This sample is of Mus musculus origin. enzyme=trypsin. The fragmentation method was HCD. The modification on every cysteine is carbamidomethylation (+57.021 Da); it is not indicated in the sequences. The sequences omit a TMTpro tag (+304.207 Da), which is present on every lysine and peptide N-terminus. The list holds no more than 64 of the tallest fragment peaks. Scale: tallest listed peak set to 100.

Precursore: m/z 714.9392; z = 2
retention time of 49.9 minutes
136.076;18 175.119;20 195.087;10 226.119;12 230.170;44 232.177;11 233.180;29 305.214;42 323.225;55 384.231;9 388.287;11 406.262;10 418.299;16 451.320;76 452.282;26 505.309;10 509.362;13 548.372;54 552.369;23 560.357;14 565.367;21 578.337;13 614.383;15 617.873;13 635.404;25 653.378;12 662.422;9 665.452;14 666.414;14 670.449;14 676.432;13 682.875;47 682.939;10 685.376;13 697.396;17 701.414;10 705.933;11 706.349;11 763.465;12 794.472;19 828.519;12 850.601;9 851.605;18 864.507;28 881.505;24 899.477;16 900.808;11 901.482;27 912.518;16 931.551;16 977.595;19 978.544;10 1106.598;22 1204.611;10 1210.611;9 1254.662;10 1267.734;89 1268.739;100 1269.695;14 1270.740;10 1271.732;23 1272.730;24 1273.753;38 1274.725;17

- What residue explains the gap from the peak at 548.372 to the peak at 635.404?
  Gap: 87.032 | Match: serine (S) | Residue mass: 87.032

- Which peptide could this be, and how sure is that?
  FLTQSPK (confidence 0.99)

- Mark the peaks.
  451.320 [y1], 548.372 [y2], 305.214 [tag ion], 864.507 [y5], 452.282 [b1], 635.404 [y3], 881.505 [b5], 565.367 [b2], 794.472 [b4], 977.595 [y6], 666.414 [b3], 763.465 [y4], 705.933 [parent-H2O(2+)]

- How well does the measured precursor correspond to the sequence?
  m/z calculated: 714.9389. Resulting error: +0.4 ppm.

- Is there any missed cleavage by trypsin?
  There are none.